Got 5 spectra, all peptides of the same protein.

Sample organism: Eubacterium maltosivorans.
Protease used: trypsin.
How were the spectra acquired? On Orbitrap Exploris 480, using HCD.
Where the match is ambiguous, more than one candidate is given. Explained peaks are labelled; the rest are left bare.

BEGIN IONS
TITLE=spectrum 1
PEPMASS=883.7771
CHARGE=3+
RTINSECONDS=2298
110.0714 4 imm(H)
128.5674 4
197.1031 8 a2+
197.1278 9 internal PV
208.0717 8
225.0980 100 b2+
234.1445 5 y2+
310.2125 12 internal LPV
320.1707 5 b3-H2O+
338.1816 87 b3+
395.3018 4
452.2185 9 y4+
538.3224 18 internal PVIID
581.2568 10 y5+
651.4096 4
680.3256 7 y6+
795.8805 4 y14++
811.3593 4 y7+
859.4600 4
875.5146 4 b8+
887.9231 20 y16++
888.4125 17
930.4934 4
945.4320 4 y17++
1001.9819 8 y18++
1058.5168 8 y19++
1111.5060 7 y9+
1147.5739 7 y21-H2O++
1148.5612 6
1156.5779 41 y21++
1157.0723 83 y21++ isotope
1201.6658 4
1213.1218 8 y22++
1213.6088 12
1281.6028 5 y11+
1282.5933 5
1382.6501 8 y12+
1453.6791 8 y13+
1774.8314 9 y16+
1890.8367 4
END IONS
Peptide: SHLPVIIDPSHATGINWMVESMSK
Match probability: 99%

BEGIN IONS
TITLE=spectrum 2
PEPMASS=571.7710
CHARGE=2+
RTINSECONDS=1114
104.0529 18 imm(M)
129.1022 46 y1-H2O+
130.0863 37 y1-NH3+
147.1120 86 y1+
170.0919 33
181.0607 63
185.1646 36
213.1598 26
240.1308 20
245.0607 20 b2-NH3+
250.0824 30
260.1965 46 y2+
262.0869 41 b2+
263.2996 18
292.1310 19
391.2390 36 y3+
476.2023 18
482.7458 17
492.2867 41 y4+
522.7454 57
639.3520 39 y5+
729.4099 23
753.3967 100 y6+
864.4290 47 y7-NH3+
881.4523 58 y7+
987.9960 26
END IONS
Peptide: NM[Oxidation]QNFTMLK
Match probability: 99%

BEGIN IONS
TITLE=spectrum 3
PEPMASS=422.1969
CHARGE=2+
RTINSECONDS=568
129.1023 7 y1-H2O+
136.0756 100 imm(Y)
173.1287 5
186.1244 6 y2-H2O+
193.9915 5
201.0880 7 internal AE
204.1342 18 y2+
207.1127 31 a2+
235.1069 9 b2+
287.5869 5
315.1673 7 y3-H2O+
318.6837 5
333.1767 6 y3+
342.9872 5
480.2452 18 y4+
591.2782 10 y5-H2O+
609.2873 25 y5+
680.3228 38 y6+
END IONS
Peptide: YAEFEGK
Match probability: 99%

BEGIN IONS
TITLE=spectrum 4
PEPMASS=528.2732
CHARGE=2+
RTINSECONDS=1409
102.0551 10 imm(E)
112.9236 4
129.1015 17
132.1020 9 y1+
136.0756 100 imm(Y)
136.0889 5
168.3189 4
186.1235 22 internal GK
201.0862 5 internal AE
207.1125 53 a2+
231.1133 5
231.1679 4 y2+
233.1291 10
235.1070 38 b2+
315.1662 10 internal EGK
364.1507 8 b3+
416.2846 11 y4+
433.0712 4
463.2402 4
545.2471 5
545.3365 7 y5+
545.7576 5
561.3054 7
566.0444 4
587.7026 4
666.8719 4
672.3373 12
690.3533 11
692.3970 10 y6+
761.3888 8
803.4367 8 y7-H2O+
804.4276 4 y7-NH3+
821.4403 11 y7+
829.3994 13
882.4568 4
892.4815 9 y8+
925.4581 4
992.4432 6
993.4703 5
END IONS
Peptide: YAEFEGKVL
Match probability: 99%

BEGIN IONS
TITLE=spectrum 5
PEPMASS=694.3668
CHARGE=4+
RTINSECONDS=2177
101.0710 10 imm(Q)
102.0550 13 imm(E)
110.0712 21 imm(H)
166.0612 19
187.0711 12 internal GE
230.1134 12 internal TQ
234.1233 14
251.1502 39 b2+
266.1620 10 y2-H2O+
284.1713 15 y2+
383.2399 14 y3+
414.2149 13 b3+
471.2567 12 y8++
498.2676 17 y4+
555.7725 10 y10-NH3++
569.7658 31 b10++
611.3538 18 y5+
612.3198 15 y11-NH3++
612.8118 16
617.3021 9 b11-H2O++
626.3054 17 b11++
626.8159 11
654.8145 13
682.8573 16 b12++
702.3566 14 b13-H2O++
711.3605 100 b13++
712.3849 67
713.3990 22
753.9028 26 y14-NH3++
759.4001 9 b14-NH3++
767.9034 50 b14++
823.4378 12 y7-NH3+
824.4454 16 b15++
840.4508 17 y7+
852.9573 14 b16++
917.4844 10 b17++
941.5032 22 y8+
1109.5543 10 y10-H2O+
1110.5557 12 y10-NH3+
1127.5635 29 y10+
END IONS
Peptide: IHYSQGVDHTILGLIGETQTIDVHK
Match probability: 99%

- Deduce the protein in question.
  3-deoxy-7-phosphoheptulonate synthase (aroF, A0A4P9C9W5).

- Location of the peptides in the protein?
  IHYSQGVDHTILGLIGETQTIDVHK (28-52), NMQNFTMLK (186-194), SHLPVIIDPSHATGINWMVESMSK (261-284), YAEFEGK (328-334), YAEFEGKVL (328-336).

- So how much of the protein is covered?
  67 out of 336 residues (20%).